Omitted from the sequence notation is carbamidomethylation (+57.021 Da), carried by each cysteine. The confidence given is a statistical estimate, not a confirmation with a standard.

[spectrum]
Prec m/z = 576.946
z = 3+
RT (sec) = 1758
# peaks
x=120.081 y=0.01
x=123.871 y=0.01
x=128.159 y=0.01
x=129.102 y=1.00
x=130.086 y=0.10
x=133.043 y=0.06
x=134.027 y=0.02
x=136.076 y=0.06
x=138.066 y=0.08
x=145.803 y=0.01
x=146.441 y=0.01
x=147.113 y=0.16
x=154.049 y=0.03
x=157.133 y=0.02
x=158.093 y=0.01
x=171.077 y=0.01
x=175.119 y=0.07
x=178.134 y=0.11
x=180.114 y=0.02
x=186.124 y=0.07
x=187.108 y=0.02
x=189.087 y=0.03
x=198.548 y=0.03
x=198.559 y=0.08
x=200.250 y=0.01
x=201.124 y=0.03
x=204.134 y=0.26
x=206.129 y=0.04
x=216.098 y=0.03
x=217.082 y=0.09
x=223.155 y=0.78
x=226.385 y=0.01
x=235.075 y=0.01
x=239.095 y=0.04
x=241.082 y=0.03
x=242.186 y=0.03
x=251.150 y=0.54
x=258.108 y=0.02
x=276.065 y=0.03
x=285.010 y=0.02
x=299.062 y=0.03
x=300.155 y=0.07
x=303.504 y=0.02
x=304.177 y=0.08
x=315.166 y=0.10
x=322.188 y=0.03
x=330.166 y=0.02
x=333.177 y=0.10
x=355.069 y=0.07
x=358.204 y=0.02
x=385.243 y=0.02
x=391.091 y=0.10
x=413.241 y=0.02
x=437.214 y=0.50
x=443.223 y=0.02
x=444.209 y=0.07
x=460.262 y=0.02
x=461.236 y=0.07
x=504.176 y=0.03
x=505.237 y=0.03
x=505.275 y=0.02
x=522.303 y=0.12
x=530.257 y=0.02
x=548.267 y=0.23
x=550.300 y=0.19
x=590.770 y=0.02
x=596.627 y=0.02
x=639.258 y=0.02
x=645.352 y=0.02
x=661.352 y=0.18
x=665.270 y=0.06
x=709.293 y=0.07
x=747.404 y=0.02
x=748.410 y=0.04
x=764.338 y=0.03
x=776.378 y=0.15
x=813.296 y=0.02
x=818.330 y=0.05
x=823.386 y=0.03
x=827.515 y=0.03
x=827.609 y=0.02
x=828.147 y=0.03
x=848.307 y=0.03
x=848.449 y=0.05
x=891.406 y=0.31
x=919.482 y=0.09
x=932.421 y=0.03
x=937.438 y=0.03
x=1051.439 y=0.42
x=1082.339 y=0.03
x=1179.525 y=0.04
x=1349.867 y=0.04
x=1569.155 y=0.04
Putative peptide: HIADIKCDDLSQEGK - 0.99
Chemical formula: C71H117N21O27S; Matched intensity: 75%; Bond coverage: 13 of 14; Protein match: Calponin (A0A3Q0KL35); Residues: 237-251; Observed mass: 1727.816 Da; Stretches of unproven order: H1-I2
Peak identities:
147.113,y1 +K
204.134,y2 +G
333.177,y3 +E
461.236,y4 +Q
548.267,y5 +S
661.352,y6 +L
776.378,y7 +D
891.406,y8 +D
1051.439,y9 +C
1179.525,y10 +K
251.150,b2 +HI
322.188,b3 +A
437.214,b4 +D
550.300,b5 +I
129.102,y1-H2O
130.086,y1-NH3
186.124,y2-H2O
187.108,y2-NH3
315.166,y3-H2O
443.223,y4-H2O
444.209,y4-NH3
530.257,y5-H2O
304.177,b3-H2O
223.155,a2
522.303,a5
201.124,int LS
216.098,int SQ
242.186,int IK
258.108,int QE
276.065,int CD
300.155,int IAD
391.091,int CDD
413.241,int IADI
504.176,int CDDL
133.043,imm(C(cam))
Another precursor seems to contribute: SM[+15.9949]ATELSSVGR (2+), giving y1 175.119, b2 235.075, y5 505.275, y7 747.404, y8 848.449, y9 919.482

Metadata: The sample material stems from Schistosoma mansoni. Sample details: material: esophageal fragment; time: adult, 45 days after mouse infection. The enzyme used for digestion was trypsin.